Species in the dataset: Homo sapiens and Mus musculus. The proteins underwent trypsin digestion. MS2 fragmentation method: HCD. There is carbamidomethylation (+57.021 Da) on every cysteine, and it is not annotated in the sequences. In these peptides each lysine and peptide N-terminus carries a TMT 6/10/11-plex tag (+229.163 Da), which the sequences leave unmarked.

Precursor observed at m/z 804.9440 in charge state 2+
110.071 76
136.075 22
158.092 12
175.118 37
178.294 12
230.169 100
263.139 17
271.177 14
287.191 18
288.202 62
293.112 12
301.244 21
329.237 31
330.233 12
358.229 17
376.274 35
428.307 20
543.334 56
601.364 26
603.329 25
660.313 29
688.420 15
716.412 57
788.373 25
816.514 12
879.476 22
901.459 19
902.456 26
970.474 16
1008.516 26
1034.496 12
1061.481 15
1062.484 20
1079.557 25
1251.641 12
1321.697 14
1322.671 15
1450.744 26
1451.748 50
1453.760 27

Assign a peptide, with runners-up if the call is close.
GASTGIYEALELR (99%)

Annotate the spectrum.
tag ion = 230.169, y2 = 288.202, b6 = 716.412, y1 = 175.118, b8 = 1008.516, y5 = 601.364, b9 = 1079.557, b5 = 603.329, b7 = 879.476, immonium Y = 136.075, b1 = 287.191, b2 = 358.229, a6 = 688.420, y2-NH3 = 271.177, y1-NH3 = 158.092, y11 = 1251.641, a2 = 330.233